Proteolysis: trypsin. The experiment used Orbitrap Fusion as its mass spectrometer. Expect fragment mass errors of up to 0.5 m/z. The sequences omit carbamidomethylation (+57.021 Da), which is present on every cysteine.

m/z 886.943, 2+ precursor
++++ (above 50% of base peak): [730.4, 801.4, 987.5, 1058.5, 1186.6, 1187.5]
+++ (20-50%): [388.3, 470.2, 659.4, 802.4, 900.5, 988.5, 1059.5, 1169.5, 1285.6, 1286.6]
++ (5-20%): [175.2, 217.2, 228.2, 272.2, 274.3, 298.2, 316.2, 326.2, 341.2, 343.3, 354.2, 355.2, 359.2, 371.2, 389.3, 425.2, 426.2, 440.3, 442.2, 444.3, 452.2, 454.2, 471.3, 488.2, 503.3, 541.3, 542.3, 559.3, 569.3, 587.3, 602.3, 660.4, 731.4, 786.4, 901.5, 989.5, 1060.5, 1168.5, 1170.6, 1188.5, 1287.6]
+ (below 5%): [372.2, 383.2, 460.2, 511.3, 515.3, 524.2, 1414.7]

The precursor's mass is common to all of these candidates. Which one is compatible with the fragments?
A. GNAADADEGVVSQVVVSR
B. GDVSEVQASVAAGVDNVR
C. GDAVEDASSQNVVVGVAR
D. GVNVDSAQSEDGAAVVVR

Candidate B.

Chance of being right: 99%
Peaks accounted for: 175.2 y1, 272.2 b3, 274.3 y2, 341.2 b4-H2O, 359.2 b4, 371.2 y3-NH3, 372.2 y3-NH3 iso1, 388.3 y3, 389.3 y3 iso1, 460.2 a5, 470.2 b5-H2O, 471.3 b5-H2O iso1, 488.2 b5, 503.3 y4, 559.3 a6, 569.3 b6-H2O, 587.3 b6, 602.3 y5, 659.4 y6, 660.4 y6 iso1, 730.4 y7, 731.4 y7 iso1, 786.4 b8, 801.4 y8, 802.4 y8 iso1, 900.5 y9, 901.5 y9 iso1, 987.5 y10, 988.5 y10 iso1, 1058.5 y11, 1059.5 y11 iso1, 1168.5 y12-H2O, 1186.6 y12, 1187.5 y12 iso1, 1285.6 y13, 1286.6 y13 iso1, 1414.7 y14